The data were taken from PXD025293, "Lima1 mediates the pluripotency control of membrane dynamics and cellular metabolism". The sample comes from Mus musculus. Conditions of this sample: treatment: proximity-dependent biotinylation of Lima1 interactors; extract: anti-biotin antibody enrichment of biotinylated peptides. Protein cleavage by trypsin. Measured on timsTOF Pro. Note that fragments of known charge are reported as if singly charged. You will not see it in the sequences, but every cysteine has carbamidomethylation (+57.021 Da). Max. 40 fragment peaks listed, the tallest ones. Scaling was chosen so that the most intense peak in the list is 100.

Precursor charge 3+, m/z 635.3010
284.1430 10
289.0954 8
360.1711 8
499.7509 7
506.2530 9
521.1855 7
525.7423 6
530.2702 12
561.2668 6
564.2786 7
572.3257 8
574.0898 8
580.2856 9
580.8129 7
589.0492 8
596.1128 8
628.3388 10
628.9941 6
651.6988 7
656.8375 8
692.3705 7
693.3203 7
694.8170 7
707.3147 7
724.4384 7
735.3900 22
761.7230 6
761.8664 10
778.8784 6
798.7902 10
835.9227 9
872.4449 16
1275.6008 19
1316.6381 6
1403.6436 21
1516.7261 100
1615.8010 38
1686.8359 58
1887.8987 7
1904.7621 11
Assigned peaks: y(4) = 572.33, y(5) +Y = 735.39, y(6) +H = 872.44, y(8)^2+ +TW = 580.29, y(10) +ED = 1403.64, y(11) +I = 1516.73, y(12) +V = 1615.80, y(13) +A = 1686.84, b(3) +GCA = 289.10, y(10)-18^2+ = 693.32
Peptide call: GCAVIEDTWHYFLHR (99%)
Chemical formula: C87H122N24O23S; Explained intensity: 54%; Protein's organism: Mus musculus; Observed mass: 1902.881 Da; Cleavage: one end was not made by the enzyme